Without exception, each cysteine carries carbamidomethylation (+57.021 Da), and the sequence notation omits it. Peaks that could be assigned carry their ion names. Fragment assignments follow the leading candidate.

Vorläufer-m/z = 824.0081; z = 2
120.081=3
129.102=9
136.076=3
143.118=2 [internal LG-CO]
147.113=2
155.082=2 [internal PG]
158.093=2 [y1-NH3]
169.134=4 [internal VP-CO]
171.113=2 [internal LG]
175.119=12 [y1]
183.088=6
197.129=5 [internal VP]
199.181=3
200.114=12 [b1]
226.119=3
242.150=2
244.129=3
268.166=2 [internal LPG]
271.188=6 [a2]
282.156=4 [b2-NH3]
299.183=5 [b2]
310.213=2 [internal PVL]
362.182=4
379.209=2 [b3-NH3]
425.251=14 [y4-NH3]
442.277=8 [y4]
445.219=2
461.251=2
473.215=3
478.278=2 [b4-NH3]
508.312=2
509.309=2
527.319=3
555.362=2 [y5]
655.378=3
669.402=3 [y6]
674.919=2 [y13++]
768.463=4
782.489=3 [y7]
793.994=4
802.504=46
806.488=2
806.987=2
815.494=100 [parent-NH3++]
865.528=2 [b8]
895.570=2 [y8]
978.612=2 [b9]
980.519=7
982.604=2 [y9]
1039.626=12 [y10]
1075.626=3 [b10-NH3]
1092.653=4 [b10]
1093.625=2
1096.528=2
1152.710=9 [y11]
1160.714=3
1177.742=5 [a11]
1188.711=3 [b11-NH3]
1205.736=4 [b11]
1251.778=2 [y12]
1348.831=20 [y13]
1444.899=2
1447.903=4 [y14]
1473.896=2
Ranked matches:
1. [Carbamyl]-RVPVLGSLLNLPGIR: 99%
PTMs: carbamylation on the N-terminus | Backbone bonds with an ion: 12 of 14 | Protein match: Vesicle transport protein GOT1B (GOLT1B, Q9Y3E0) | Organism: Homo sapiens | Observed mass: 1646.002 Da

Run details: The sample was sourced from Homo sapiens. Sample conditions: clinical group: histologically normal; time: fetal; material: testis; extract: basic reversed-phase peptide fractionation; method: basic reversed-phase fractionation, LTQ Orbitrap Elite; fraction: 05. Digestion of the proteins employed trypsin. The experiment used HCD for fragmentation.